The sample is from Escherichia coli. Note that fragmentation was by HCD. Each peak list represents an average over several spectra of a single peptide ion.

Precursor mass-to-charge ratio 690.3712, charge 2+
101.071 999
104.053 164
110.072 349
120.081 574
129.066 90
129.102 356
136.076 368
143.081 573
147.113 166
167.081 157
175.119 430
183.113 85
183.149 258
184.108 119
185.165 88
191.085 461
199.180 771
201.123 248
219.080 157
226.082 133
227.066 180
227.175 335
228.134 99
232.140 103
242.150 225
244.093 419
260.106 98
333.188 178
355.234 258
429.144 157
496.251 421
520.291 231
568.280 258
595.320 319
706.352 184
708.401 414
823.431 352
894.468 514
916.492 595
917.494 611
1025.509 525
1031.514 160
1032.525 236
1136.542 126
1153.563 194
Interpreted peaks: {"101.071": "immonium Q", "199.180": "a_2", "1025.509": "y_9", "894.468": "y_8", "175.119": "y_1", "496.251": "y_4", "708.401": "y_6", "136.076": "immonium Y", "823.431": "y_7", "227.175": "b_2", "595.320": "y_5", "355.234": "b_3", "568.280": "y_10-H2O^2", "242.150": "internal LQ", "1153.563": "y_10", "333.188": "y_3", "104.053": "immonium M", "1136.542": "y_10-NH3", "232.140": "y_2", "260.106": "internal QM"}
Suggested sequence: LLQMADLVYTGR
Certainty: very strong, 99%
Monoisotopic mass: 1378.7279 Da | Protein match: Alpha-2-macroglobulin (yfhM, P76578) | Protein positions: 228-239 | Species: Escherichia coli | Stretches of unproven order: none